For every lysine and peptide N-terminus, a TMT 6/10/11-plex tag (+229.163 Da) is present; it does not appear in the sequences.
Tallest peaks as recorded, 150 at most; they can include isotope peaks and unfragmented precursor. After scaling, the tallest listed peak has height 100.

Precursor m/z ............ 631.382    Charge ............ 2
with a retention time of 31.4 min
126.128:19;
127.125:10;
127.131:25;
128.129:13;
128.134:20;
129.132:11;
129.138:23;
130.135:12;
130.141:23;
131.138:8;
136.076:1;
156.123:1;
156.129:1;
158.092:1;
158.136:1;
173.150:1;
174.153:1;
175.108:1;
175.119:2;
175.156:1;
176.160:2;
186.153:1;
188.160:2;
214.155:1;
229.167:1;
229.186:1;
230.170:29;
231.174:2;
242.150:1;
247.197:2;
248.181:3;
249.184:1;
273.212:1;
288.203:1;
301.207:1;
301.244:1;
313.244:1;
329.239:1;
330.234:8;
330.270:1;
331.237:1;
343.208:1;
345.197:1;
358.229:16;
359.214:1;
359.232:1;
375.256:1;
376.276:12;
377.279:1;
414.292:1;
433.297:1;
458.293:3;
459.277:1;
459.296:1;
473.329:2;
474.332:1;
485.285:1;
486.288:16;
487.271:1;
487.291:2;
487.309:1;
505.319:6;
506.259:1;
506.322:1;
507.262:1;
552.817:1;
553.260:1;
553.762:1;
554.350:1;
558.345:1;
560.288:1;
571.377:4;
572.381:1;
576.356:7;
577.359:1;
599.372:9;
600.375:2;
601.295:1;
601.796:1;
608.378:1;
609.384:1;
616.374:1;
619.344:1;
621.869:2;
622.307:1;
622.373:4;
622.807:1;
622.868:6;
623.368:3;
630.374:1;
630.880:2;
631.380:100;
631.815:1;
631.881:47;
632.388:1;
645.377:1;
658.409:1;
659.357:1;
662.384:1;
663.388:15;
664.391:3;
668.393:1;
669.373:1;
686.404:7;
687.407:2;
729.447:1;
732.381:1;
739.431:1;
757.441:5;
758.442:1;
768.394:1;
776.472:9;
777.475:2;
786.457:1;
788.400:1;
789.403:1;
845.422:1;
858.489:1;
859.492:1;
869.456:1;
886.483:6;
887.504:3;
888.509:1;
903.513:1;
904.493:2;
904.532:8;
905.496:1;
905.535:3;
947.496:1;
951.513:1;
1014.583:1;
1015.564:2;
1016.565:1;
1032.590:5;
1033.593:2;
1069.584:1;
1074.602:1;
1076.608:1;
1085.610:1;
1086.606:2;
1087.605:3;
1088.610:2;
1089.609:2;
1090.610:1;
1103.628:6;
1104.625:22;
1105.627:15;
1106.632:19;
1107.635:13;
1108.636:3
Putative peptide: QQLSAEK
Match confidence: confident
Modifications: only the fixed ones
Molecular formula: C49[13C]8H98N12[15N]2O17
Theoretical neutral mass: 1260.7443 Da
Explained intensity: 77%
Cleavages seen: 6 of 6
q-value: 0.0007
From protein: General vesicular transport factor p115 (p115, Q9W3N6)
Measured neutral mass: 1260.749 Da
Residues the ladder does not order: none
What each peak is: y1 (376.276); y2 (505.319); y3 (576.356); y4 (663.388); y5 (776.472); y6 (904.532); b1 (358.229); b2 (486.288); b3 (599.372); b4 (686.404); b5 (757.441); b6 (886.483); y2-H2O (487.309); y3-H2O (558.345); y4-H2O (645.377); y6-NH3 (887.504); b4-H2O (668.393); b4-NH3 (669.373); b5-H2O (739.431); b6-NH3 (869.456); a1 (330.234); a2 (458.293); a3 (571.377); a4 (658.409); a5 (729.447); a6 (858.489); parent-H2O++ (622.373); parent-NH3++ (622.868); parent++ (631.380); internal QL-CO (214.155); internal QL (242.150); tag ion (230.170); reporter ion (126.128); reporter ion (127.125); reporter ion (127.131); reporter ion (128.129); reporter ion (128.134); reporter ion (129.132); reporter ion (129.138); reporter ion (130.135); reporter ion (130.141); reporter ion (131.138); tag ion isotope (231.174); a1 isotope (331.237); b1 isotope (359.232); y1 isotope (377.279); a2 isotope (459.296); b2 isotope (487.291); y2 isotope (506.322); a3 isotope (572.381); y3 isotope (577.359); b3 isotope (600.375); parent-NH3++ isotope (623.368); parent++ isotope (631.881); parent++ 2nd isotope (632.388); y4 isotope (664.391); b4 isotope (687.407); b5 isotope (758.442); y5 isotope (777.475); a6 isotope (859.492); y6-NH3 isotope (888.509); y6 isotope (905.535)

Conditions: Sample from Drosophila melanogaster. Conditions of this sample: run type: fraction series; strain: w1118; material: thorax (skeletal muscle), male; mixed conditions: age 1 week and 8 weeks; fraction: 15. Digestion protease: trypsin. Data were collected with HCD fragmentation on Orbitrap Fusion.